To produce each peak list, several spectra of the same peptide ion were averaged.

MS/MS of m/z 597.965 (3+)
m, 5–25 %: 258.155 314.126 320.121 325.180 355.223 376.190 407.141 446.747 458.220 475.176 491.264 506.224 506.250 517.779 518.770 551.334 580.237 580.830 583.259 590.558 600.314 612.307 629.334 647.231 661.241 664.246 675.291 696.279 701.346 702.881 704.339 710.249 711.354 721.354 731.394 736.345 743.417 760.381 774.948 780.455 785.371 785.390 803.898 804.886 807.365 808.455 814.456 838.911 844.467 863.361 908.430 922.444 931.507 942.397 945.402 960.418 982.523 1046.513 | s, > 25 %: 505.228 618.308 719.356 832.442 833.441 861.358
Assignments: 376.19 is y3; 458.22 is internal TIEN; 475.18 is internal IDMD; 505.23 is y4; 506.22 is y4 isotope; 618.31 is y5; 675.29 is b6; 701.35 is y6-H2O; 719.36 is y6; 832.44 is y7; 833.44 is y7 isotope; 861.36 is b8; 931.51 is y8; 942.40 is b9-H2O; 960.42 is b9; 1046.51 is y9
Likeliest peptide: SIIDMDADVITIENSR (confidence 0.99)
Modified residues: none
Monoisotopic mass: 1790.8720 Da
Intensity explained: 43%
Bond coverage: 8 of 15

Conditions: Source species: Zea mays. Fragmentation: CID.